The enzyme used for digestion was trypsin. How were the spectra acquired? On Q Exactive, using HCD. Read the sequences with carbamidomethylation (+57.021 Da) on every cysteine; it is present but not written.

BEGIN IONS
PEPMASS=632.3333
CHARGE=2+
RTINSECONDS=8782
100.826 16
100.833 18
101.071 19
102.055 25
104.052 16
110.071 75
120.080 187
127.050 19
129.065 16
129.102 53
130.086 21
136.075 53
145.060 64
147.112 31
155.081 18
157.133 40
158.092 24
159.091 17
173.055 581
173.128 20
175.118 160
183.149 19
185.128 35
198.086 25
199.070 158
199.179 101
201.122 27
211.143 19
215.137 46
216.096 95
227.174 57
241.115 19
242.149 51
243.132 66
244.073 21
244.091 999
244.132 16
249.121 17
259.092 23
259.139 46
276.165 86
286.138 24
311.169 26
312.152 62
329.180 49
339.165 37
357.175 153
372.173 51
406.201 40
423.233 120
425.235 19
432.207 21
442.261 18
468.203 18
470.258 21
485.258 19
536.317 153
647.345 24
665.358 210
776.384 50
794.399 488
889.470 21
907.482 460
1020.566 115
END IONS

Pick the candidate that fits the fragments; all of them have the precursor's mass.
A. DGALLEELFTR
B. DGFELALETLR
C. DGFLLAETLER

Pick A, DGALLEELFTR. Compare the matched b and y ions: 12 for A, 2 for B and 3 for C.

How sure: 95%
Fragment matches:
mz,ion
101.071,GA-28 internal
102.055,E immonium
120.080,F immonium
129.065,GA internal
145.060,a_2
157.133,AL-28 internal
158.092,y_1-17
173.055,b_2
175.118,y_1
185.128,AL internal
199.179,LL-28 internal
215.137,LE-28 internal
216.096,a_3
227.174,LL internal
242.149,GAL internal
243.132,LE internal
244.091,b_3
249.121,FT internal
259.092,EE internal
259.139,y_2-17
276.165,y_2
329.180,a_4
339.165,b_4-18
357.175,b_4
372.173,LEE internal
406.201,y_3-17
423.233,y_3
442.261,a_5
470.258,b_5
485.258,LLEE internal
536.317,y_4
647.345,y_5-18
665.358,y_5
776.384,y_6-18
794.399,y_6
889.470,y_7-18
907.482,y_7
1020.566,y_8